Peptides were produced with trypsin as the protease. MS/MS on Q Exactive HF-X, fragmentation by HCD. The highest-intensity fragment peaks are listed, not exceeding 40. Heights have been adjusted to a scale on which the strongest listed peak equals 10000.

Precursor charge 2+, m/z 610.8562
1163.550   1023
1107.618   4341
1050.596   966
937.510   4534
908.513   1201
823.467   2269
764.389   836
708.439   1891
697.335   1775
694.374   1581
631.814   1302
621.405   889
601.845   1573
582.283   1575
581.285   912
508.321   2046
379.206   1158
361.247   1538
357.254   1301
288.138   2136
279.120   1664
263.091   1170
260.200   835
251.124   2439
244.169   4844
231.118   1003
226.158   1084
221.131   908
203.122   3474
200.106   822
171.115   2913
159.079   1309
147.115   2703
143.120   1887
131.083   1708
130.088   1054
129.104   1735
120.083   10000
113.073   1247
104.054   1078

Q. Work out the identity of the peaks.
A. 147.115 -> y1, 260.200 -> y2, 361.247 -> y3, 508.321 -> y4, 621.405 -> y5, 708.439 -> y6, 823.467 -> y7, 937.510 -> y8, 1050.596 -> y9, 1107.618 -> y10, 171.115 -> b2, 129.104 -> y1-H2O, 130.088 -> y1-NH3, 143.120 -> a2, 601.845 -> precursor-H2O 2+, 120.083 -> Imm-F

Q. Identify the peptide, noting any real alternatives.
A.
1. IGLNDSIFTIK (confidence 0.99)

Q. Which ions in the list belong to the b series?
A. b2.